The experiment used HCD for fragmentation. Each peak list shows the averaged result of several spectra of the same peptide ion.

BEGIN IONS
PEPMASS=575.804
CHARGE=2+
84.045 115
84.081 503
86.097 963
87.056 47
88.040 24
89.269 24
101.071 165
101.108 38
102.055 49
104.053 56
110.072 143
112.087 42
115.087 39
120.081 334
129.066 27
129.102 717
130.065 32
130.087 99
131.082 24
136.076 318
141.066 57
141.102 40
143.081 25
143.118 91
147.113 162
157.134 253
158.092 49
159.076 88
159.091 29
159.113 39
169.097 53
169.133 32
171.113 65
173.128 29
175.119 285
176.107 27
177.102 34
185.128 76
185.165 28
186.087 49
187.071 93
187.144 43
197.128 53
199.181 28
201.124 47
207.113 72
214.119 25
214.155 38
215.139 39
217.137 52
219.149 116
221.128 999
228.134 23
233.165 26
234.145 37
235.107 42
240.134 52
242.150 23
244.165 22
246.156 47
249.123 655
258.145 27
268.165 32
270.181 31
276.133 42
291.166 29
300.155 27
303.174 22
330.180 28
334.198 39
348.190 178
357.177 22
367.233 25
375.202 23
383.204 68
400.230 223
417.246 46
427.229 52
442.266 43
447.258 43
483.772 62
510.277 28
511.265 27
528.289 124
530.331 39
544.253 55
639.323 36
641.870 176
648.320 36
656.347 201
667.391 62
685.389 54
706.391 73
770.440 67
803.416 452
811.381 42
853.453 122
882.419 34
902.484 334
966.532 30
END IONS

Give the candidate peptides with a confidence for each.
TFVFQQPQR
Est. probability: 0.99

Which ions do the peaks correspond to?
84.05 imm. Q-NH3, 101.07 imm. Q, 112.09 imm. R-NH3, 120.08 imm. F, 158.09 y1-NH3, 175.12 y1, 221.13 a2, 249.12 b2, 303.17 y2, 330.18 b3-H2O, 348.19 b3, 375.20 internal VFQ, 383.20 y3-NH3, 400.23 y3, 510.28 y4-H2O, 511.27 y4-NH3, 528.29 y4, 639.32 y5-NH3, 656.35 y5, 803.42 y6, 902.48 y7

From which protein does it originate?
Ribonuclease P protein component (rnpA, P0A7Y8), residues 19 to 27.